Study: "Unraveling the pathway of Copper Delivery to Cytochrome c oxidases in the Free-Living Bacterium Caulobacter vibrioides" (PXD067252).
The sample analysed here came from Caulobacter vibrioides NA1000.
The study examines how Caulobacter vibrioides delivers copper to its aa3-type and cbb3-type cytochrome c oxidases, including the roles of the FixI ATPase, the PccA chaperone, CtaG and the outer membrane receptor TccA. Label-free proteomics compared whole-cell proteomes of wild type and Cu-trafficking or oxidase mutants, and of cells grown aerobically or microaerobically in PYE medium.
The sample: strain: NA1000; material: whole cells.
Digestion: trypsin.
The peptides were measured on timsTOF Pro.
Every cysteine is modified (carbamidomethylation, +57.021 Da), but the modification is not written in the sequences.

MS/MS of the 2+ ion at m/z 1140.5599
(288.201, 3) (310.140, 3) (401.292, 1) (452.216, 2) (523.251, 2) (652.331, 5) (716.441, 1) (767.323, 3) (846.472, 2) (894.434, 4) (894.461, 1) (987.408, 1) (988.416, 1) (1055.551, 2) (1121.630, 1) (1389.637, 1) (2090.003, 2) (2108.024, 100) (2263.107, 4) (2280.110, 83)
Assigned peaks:
y(2)	288.20
y(3)	401.29
y(6)	716.44
y(9)	1121.63
y(19)	2108.02
b(7)	652.33
y(19)-H2O	2090.00
precursor	2280.11
internal-PPD	310.14
Peptide: TAPPDGLGDDGYYLESDLLIR
Certainty: 0.90
Modified residues: none
Calculated mass: 2279.0958 Da
Mass error: +4.2 ppm
Backbone bonds with an ion: 6 of 20
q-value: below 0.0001
Source protein: LPS-assembly protein LptD (lptD, A0A0H3CA88)
Species: Caulobacter vibrioides
Measured neutral mass: 2279.105 Da
Stretches of unproven order: T1-A2, P3-L7, G8-Y12, Y13-E15, S16-L18, I20-R21